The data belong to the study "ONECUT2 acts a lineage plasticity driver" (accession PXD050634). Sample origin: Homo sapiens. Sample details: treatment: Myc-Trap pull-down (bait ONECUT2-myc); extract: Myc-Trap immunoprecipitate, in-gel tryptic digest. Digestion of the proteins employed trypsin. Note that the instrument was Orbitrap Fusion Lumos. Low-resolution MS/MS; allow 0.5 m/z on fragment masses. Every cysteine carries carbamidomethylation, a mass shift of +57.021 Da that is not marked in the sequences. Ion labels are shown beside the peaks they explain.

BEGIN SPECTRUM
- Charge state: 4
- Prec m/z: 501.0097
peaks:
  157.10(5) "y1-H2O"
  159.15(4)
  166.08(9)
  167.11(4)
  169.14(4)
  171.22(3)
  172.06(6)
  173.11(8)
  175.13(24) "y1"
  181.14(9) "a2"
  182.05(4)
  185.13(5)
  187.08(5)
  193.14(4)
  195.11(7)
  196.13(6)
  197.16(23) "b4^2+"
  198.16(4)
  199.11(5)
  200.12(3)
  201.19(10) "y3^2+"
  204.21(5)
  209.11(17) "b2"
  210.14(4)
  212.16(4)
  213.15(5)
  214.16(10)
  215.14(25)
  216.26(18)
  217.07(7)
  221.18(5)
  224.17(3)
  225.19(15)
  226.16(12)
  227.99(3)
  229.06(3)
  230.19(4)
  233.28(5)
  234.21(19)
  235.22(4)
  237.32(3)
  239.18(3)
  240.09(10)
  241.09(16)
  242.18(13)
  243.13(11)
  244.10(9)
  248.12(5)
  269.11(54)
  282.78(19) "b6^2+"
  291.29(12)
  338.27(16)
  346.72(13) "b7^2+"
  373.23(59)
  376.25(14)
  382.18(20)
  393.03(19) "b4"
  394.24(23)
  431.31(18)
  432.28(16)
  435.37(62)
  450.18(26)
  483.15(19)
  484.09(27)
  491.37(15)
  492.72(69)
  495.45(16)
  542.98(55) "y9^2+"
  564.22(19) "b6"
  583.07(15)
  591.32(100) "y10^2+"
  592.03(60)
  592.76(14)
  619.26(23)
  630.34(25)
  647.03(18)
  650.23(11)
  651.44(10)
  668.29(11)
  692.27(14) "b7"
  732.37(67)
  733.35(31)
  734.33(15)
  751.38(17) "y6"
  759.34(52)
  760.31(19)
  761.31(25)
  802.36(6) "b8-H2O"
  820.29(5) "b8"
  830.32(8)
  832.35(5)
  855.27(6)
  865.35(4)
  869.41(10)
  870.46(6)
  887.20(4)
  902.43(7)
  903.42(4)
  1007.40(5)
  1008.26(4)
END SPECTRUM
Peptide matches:
  HAPSGNQQPPVHPPRPER (prob. 99%)
Modifications: none; Calculated monoisotopic mass: 2000.0089 Da; Precursor error: +0.4 ppm; Intensity explained: 22%; Bonds covered: 9 of 17; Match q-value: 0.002; Measured neutral mass: 2000.010 Da